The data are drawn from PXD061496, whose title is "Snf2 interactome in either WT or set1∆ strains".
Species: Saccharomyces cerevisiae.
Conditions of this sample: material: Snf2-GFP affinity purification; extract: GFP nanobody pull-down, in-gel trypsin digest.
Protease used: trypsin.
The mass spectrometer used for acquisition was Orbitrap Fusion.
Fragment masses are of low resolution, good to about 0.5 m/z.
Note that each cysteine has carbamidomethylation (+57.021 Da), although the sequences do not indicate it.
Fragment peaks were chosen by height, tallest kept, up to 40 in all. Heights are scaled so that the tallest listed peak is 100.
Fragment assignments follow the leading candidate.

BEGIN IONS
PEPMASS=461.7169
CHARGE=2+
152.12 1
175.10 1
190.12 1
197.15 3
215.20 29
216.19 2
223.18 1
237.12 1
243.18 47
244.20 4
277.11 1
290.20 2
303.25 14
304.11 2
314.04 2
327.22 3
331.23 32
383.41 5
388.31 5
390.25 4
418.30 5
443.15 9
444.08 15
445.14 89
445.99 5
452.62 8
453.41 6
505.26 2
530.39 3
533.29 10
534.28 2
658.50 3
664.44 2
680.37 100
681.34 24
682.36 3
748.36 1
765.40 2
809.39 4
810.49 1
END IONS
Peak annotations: 290.20 -> y2 +DR, 418.30 -> y3 +Q, 533.29 -> y4 +D, 680.37 -> y5 +F, 809.39 -> y6 +E, 243.18 -> b2 +LE, 390.25 -> b3 +F, 505.26 -> b4 +D, 748.36 -> b6 +QD, 215.20 -> a2, 452.62 -> parent-H2O(2+), 534.28 -> y4 isotope, 681.34 -> y5 isotope, 810.49 -> y6 isotope
Peptide matches:
1. LEFDQDR (0.99)
Elemental formula: C39H59N11O15; Monoisotopic mass: 921.4192 Da; Explained intensity: 53%; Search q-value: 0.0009; Source protein: SWI/SNF chromatin-remodeling complex subunit SNF5 (SNF5, P18480); Position in protein: 462-468